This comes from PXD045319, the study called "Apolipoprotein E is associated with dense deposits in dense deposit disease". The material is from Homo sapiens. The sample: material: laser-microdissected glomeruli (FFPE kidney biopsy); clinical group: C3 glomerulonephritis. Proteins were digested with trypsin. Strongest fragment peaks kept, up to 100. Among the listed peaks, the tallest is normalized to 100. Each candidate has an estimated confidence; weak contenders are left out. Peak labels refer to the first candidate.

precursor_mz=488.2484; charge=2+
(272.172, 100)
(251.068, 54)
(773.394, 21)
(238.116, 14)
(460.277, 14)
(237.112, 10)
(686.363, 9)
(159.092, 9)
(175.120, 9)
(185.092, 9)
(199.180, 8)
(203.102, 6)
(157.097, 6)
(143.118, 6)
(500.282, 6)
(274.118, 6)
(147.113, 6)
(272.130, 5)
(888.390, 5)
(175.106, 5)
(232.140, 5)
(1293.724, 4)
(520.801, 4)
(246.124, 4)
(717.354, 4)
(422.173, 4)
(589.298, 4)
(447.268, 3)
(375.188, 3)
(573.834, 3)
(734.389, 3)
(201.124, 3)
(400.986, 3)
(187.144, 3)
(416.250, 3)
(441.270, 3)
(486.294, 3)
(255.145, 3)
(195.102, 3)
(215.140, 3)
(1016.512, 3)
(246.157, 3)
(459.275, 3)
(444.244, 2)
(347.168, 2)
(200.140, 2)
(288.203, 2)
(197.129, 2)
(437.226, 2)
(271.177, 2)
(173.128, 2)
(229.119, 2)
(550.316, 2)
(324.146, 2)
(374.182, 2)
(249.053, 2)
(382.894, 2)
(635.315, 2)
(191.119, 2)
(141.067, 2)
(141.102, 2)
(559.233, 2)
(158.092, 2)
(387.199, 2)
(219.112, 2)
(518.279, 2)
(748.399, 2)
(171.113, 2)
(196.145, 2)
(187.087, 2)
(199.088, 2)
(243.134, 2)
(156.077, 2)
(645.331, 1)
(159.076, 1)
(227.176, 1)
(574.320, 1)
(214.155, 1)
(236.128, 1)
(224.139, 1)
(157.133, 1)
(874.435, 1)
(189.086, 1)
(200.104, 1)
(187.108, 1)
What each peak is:
- y1 +R, 175.120
- y2 +P, 272.172
- y3 +D, 387.199
- y4 +L, 500.282
- y5 +W, 686.363
- y6 +S, 773.394
- y7 +T, 874.435
- b2 +TT, 203.102
- b5 +SWL, 589.298
- y1-NH3, 158.092
- y2-NH3, 255.145
- b2-H2O, 185.092
- a2, 175.106
- int TS, 189.086
- int LD-CO, 201.124
- int LD, 229.119
- int SW-CO, 246.124
- int SW, 274.118
- imm(W), 159.092
Matches:
- TTSWLDPR: near certain, 98%
Modified residues: none; Formula: C43H66N12O14; Backbone bonds with an ion: 7 of 7